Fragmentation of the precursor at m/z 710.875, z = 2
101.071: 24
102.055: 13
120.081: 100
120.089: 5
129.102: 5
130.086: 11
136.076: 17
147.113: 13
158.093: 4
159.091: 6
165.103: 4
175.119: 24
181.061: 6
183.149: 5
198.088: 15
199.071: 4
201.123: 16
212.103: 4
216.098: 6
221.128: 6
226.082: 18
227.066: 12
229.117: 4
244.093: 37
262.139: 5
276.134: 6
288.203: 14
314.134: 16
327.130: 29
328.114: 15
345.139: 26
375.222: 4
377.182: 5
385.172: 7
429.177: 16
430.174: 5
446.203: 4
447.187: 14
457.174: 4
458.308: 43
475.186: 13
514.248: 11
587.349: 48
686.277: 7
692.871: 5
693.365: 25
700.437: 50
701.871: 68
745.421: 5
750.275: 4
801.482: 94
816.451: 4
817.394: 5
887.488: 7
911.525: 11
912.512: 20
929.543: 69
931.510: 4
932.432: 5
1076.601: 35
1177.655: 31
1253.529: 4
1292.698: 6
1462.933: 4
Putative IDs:
#1 QDTFQTIEGIIR: 0.99
Intensity explained: 74%; Bonds covered: 10 of 11; Protein: Serine/threonine-protein kinase SMG1 (SMG1, Q96Q15); Position in protein: 937-948; Protein's organism: Homo sapiens; Residues the ladder does not order: G9-I10
Peak annotations: 101.071 = a1, 102.055 = imm(E), 120.081 = imm(F), 158.093 = y1-NH3, 175.119 = y1, 216.098 = a2, 226.082 = b2-H2O, 227.066 = b2-NH3, 244.093 = b2, 276.134 = internal FQ, 288.203 = y2, 327.130 = b3-H2O, 328.114 = b3-NH3, 345.139 = b3, 377.182 = internal TFQ, 458.308 = y4, 475.186 = b4-NH3, 587.349 = y5, 700.437 = y6, 701.871 = prec-H2O++, 801.482 = y7, 911.525 = y8-H2O, 912.512 = y8-NH3, 929.543 = y8, 1076.601 = y9, 1177.655 = y10, 1292.698 = y11

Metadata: This sample is of Homo sapiens origin. Experimental condition: run type: fraction series; strain: Hep3B; material: cells; health: hepatocellular carcinoma; method: Q Exactive, data-dependent LC-MS/MS; fraction: fraction 6. MS/MS fragmentation: HCD.